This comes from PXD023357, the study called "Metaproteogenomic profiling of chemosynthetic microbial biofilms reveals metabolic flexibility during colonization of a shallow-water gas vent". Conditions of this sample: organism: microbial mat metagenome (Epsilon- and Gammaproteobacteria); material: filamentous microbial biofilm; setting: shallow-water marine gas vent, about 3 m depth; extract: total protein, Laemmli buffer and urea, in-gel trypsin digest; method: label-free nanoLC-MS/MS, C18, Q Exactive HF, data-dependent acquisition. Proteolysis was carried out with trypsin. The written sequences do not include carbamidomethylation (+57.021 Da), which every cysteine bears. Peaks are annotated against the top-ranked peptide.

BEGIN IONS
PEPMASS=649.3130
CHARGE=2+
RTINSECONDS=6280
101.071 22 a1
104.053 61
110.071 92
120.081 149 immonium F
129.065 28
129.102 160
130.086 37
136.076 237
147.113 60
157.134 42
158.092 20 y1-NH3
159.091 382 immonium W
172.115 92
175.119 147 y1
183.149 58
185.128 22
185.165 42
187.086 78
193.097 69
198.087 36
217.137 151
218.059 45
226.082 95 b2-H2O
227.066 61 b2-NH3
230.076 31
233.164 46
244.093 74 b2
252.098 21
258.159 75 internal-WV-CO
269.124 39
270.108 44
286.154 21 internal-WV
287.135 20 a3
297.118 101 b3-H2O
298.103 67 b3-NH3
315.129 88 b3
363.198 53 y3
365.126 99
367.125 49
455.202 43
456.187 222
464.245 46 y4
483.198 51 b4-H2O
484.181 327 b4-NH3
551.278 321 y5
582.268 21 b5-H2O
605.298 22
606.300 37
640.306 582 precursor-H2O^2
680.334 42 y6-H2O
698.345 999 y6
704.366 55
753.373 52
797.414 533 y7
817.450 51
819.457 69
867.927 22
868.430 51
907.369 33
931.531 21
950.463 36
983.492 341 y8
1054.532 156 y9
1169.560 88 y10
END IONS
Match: QN[Deamidated]AWVFSTSTR
Estimated confidence: 0.99
Alternatives: none
Formula: C57H84N16O19; Calculated mass: 1296.6099 Da; Mass error: +1.2 ppm; Share of listed intensity explained: 67%; Precursor neutral mass: 1296.611 Da; Order not fixed by the main ion series: S9-T10